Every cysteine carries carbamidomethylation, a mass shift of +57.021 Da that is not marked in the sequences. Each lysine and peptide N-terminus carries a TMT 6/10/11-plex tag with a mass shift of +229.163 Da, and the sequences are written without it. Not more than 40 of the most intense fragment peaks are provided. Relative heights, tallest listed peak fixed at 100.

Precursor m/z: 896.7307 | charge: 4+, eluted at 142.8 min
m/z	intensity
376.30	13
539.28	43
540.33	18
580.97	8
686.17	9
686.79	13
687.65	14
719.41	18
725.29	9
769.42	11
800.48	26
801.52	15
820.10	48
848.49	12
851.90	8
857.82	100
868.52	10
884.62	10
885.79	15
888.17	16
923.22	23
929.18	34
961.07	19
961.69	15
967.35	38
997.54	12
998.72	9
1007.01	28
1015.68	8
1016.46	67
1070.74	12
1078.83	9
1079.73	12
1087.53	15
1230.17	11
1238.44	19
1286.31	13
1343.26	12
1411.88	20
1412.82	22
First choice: LQQVAVELGEDPHERPEWNLLTNFYK, good, 90%
Modifications: only the fixed ones | Calculated monoisotopic mass: 3582.8877 Da | Precursor neutral mass: 3582.894 Da | Order taken from the database: L1-A5, E7-D11, P12-E14, R15-N19, L21-T22, N23-F24
Identified fragments:
376.30 → y1+
539.28 → y2+
540.33 → y2+ iso1
725.29 → y15+++
769.42 → b5+
800.48 → y4+
801.52 → y4+ iso1
820.10 → b19+++
857.82 → b20+++
868.52 → b6+
888.17 → b14++
929.18 → b22+++
961.07 → y13-H2O++ or b23-H2O+++
997.54 → b7+ or y6-NH3+
1087.53 → y15++
1411.88 → b11+
1412.82 → b11+ iso1

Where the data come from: The material is from Paratrimastix pyriformis. Conditions of this sample: material: cells; tmt channels: differential centrifugation subcellular fractions (LOPIT). Cleaved with trypsin. Precursors were fragmented using CID; instrument: Orbitrap Fusion. The fragment scans are low resolution (about ±0.5 m/z).